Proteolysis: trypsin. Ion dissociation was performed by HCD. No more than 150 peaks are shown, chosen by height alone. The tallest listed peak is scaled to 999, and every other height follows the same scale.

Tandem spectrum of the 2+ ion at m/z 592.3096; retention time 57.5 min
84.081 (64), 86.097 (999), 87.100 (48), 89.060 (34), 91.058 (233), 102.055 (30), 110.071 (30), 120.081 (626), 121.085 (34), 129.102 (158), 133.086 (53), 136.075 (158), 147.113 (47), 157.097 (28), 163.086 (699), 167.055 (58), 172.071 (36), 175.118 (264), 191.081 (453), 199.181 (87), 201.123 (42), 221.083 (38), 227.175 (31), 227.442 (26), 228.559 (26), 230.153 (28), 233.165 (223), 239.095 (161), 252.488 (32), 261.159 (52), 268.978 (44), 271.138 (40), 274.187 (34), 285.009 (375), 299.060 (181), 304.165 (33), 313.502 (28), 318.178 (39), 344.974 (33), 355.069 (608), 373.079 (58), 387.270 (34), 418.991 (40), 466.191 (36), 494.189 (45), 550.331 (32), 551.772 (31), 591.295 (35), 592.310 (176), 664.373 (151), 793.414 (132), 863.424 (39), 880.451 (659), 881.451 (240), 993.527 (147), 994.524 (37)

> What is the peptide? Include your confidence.
* [Carbamyl]-FISENYLVR (prob. 99%)

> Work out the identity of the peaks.
86.10 (L/I immonium); 87.10 (L/I immonium isotope); 102.06 (E immonium); 120.08 (F immonium); 121.09 (F immonium isotope); 136.08 (Y immonium); 163.09 (a1+); 175.12 (y1+); 191.08 (b1+); 201.12 (int(IS)); 274.19 (y2+); 304.17 (b2+); 387.27 (y3+); 494.19 (int(SENY)); 550.33 (y4+); 592.31 (prec++); 664.37 (y5+); 793.41 (y6+); 863.42 (y7-NH3+); 880.45 (y7+); 881.45 (y7+ isotope); 993.53 (y8+); 994.52 (y8+ isotope)

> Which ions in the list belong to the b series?
b1 and b2.